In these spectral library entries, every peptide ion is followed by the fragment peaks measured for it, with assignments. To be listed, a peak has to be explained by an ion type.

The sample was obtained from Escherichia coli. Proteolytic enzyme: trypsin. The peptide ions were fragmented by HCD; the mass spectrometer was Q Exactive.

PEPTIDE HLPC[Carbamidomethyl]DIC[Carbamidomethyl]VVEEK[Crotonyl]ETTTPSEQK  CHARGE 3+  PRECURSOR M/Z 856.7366
102.06 -- 5 [imm. E]
110.07 -- 12 [imm. H]
129.10 -- 8 [y1-H2O]
130.09 -- 5 [y1-NH3]
133.04 -- 10 [imm. C(cam)]
147.11 -- 11 [y1]
185.09 -- 10 [int PS]
223.16 -- 18 [a2]
229.12 -- 6 [int DI]
251.15 -- 22 [b2]
257.16 -- 8 [y2-H2O]
258.14 -- 14 [y2-NH3]
260.11 -- 5 [int C[Carbamidomethyl]V]
275.17 -- 16 [y2]
296.12 -- 5 [int PSE-H2O]
308.16 -- 15 [int EK[Crotonyl]-H2O]
314.13 -- 6 [int PSE]
326.17 -- 16 [int EK[Crotonyl]]
368.68 -- 5 [b6^2]
373.12 -- 11 [int PC[Carbamidomethyl]D]
386.20 -- 6 [y3-H2O]
437.20 -- 19 [int EEK[Crotonyl]-H2O]
442.19 -- 12 [int PSEQ]
448.69 -- 6 [b7^2]
455.21 -- 12 [int EEK[Crotonyl]]
486.20 -- 11 [int LPC[Carbamidomethyl]D]
491.25 -- 6 [y4]
498.23 -- 6 [b8^2]
570.29 -- 7 [y5-H2O]
571.28 -- 6 [y5-NH3]
588.30 -- 100 [y5]
623.26 -- 10 [b5]
646.23 -- 5 [int PC[Carbamidomethyl]DIC[Carbamidomethyl]]
689.35 -- 32 [y6]
736.34 -- 17 [b6]
745.30 -- 9 [int PC[Carbamidomethyl]DIC[Carbamidomethyl]V]
790.39 -- 22 [y7]
891.44 -- 33 [y8]
896.38 -- 19 [b7]
967.45 -- 5 [a8]
995.45 -- 28 [b8]
1002.47 -- 6 [y9-H2O]
1020.49 -- 24 [y9]
1094.51 -- 22 [b9]
1216.60 -- 10 [y10]
1223.55 -- 14 [b10]
1345.66 -- 5 [y11]
1352.60 -- 12 [b11]
Posterior probability: 99%

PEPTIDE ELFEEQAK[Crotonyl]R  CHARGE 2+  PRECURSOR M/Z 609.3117
102.06 -- 8 [a1]
120.08 -- 100 [imm. F]
175.12 -- 25 [y1]
215.14 -- 65 [a2]
225.12 -- 12 [b2-H2O]
241.08 -- 3 [int EE-H2O]
243.13 -- 25 [b2]
249.12 -- 16 [int FE-CO]
259.09 -- 3 [int EE]
268.17 -- 5 [int AK[Crotonyl]]
277.12 -- 24 [int FE]
354.21 -- 4 [y2-NH3]
371.24 -- 12 [y2]
372.19 -- 7 [b3-H2O]
390.20 -- 3 [b3]
406.16 -- 5 [int FEE]
442.28 -- 25 [y3]
553.31 -- 7 [y4-NH3]
570.34 -- 31 [y4]
681.37 -- 8 [y5-H2O]
699.38 -- 48 [y5]
810.40 -- 10 [y6-H2O]
811.39 -- 4 [y6-NH3]
828.42 -- 47 [y6]
975.49 -- 49 [y7]
Posterior probability: 99%

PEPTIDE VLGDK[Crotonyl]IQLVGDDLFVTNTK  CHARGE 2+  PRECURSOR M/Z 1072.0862
101.07 -- 13 [imm. Q]
120.08 -- 35 [imm. F]
129.10 -- 38 [y1-H2O]
147.11 -- 9 [y1]
185.17 -- 25 [a2]
213.16 -- 22 [b2]
216.10 -- 12 [int TN]
242.15 -- 14 [int IQ]
248.16 -- 21 [y2]
282.22 -- 20 [int K[Crotonyl]I-CO]
310.21 -- 16 [int K[Crotonyl]I]
312.16 -- 22 [int DK[Crotonyl]]
341.22 -- 10 [int QLV]
345.18 -- 9 [y3-NH3]
362.20 -- 29 [y3]
369.18 -- 93 [int GDK[Crotonyl]]
385.21 -- 11 [b4]
438.27 -- 13 [int K[Crotonyl]IQ]
446.23 -- 10 [y4-NH3]
463.25 -- 94 [y4]
482.26 -- 65 [int LGDK[Crotonyl]]
553.34 -- 16 [a5]
562.32 -- 43 [y5]
581.33 -- 41 [b5]
666.42 -- 10 [a6]
694.42 -- 21 [b6]
709.39 -- 36 [y6]
804.46 -- 9 [b7-H2O]
822.47 -- 42 [b7]
935.56 -- 12 [b8]
937.50 -- 18 [y8]
1052.53 -- 11 [y9]
1091.54 -- 9 [y10-H2O]
1109.55 -- 100 [y10]
1208.62 -- 53 [y11]
1321.70 -- 34 [b12]
1431.75 -- 10 [y13-H2O]
1432.74 -- 40 [y13-NH3]
1449.76 -- 27 [y13]
1562.84 -- 18 [y14]
Posterior probability: 99%

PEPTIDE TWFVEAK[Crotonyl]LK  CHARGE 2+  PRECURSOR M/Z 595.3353
102.06 -- 6 [imm. E]
120.08 -- 27 [imm. F]
129.10 -- 13 [y1-H2O]
130.09 -- 10 [y1-NH3]
147.11 -- 17 [y1]
159.09 -- 13 [imm. W]
260.14 -- 100 [a2]
260.20 -- 10 [y2]
288.13 -- 65 [b2]
379.20 -- 11 [int EAK[Crotonyl]-H2O]
381.25 -- 3 [int AK[Crotonyl]L]
397.21 -- 15 [int EAK[Crotonyl]]
435.20 -- 5 [b3]
447.22 -- 6 [int FVEA]
456.32 -- 13 [y3]
496.28 -- 8 [int VEAK[Crotonyl]]
527.36 -- 21 [y4]
638.39 -- 7 [y5-H2O]
656.40 -- 26 [y5]
755.47 -- 34 [y6]
902.54 -- 61 [y7]
Posterior probability: 99%